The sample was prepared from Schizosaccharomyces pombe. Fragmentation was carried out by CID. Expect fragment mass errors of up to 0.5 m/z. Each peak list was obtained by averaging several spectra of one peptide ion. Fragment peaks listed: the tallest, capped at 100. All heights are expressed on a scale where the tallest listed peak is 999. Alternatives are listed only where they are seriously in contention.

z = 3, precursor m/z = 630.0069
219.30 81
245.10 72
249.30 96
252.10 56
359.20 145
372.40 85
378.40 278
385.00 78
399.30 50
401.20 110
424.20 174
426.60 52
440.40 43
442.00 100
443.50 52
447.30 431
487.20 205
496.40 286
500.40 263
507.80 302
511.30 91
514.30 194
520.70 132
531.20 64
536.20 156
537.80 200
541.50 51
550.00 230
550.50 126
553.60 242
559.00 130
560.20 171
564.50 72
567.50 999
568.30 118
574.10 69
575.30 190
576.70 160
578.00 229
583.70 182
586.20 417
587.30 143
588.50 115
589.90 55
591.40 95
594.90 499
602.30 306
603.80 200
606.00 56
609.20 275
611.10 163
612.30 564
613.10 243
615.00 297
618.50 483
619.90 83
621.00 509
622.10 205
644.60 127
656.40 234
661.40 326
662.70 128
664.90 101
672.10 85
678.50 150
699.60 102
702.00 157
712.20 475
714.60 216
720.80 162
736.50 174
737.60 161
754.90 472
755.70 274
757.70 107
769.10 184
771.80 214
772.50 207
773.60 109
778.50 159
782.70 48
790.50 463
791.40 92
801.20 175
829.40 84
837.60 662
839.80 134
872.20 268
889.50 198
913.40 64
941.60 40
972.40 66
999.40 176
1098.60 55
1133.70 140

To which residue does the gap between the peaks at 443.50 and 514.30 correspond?
Difference 70.80, in line with alanine (A) (residue mass 71.04).

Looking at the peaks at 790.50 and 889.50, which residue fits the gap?
The peaks are 99.00 apart, matching valine (V) with residue mass 99.07.

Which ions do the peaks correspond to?
447.30 [y4+]; 560.20 [y5+]; 661.40 [y6+]; 790.50 [y7+]; 889.50 [y8+]; 1133.70 [y10+]; 567.50 [y10++]; 837.60 [y15++]; 443.50 [b4+]; 514.30 [b5+]; 500.40 [b9++]; 1098.60 [b10+]; 550.00 [b10++]; 664.90 [b12++]; 778.50 [b14++]; 496.40 [b5-H2O+]; 791.40 [y7+ isotope]

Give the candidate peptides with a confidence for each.
TLIDAIQPFVETLNEGK
How sure: confident, 99%
Close rivals: none close